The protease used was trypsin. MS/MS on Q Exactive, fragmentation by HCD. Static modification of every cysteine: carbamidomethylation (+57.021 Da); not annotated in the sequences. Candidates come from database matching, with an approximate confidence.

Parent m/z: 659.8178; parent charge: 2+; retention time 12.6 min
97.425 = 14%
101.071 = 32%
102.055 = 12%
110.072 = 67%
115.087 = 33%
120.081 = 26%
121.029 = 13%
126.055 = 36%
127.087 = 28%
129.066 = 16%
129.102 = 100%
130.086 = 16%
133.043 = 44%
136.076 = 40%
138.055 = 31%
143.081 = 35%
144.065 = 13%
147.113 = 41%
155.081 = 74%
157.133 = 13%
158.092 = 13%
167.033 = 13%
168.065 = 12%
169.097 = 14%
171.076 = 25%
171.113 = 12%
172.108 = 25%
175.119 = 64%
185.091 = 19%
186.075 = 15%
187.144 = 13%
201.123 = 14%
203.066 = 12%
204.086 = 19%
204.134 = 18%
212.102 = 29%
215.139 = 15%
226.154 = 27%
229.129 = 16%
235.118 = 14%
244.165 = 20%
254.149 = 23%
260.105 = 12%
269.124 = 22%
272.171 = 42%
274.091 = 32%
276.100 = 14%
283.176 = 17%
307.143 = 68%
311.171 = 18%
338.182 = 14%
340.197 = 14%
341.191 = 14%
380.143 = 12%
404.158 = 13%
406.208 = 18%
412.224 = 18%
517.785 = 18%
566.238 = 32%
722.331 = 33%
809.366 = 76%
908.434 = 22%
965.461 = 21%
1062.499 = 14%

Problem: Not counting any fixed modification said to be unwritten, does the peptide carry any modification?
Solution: No, none.

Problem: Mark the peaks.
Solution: y1 = 147.113 | y2 = 307.143 | y3 = 406.208 | y4 = 566.238 | y6 = 722.331 | y7 = 809.366 | y8 = 908.434 | y9 = 965.461 | y10 = 1062.499 | b2 = 143.081 | y1-H2O = 129.102 | y1-NH3 = 130.086 | a2 = 115.087 | a3 = 172.108 | internal GGP = 212.102 | internal PGV = 254.149 | internal GGPG = 269.124 | internal GPGV = 311.171 | internal SGVC = 404.158 | imm. C(cam) = 133.043

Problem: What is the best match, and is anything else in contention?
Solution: AAGGPGVSGVCVCK (99%)

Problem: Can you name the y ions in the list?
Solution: y1, y2, y3, y4, y6, y7, y8, y9 and y10.

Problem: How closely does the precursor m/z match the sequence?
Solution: Expected m/z 659.8157; deviation +3.1 ppm.

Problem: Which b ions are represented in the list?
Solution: b2.

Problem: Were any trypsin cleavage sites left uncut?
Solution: No missed cleavages.